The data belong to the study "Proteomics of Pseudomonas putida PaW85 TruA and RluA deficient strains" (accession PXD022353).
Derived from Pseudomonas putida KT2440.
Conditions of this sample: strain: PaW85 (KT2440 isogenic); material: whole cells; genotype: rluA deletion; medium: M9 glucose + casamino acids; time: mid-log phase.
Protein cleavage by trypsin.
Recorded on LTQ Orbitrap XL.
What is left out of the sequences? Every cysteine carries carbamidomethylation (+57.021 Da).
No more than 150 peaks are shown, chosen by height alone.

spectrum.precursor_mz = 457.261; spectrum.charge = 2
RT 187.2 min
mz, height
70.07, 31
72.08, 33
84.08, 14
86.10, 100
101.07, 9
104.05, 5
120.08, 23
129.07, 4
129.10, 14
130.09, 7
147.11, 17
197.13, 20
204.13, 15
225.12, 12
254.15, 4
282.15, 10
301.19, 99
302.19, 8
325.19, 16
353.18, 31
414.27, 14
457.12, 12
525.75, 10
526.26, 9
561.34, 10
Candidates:
1. (-17.03)-QLGAFLPGK (secure)
Calculated monoisotopic mass: 912.5069 Da | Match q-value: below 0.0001 | Source protein: Gluconate 2-dehydrogenase flavoprotein subunit (PP_3383, Q88HH5) | Neutral mass: 912.507 Da | Residues the ladder does not order: Q1-L2
Peak assignments:
imm(P) 70.07
imm(K-NH3) 84.08
imm(L/I) 86.10
imm(Q) 101.07
imm(F) 120.08
GA internal 129.07
y1-H2O+ 129.10
y1-NH3+ 130.09
y1+ 147.11
a2+ 197.13
y2+ 204.13
b2+ 225.12
a3+ 254.15
b3+ 282.15
y3+ 301.19
y3+ M+1 302.19
a4+ 325.19
b4+ 353.18
y4+ 414.27
y5+ 561.34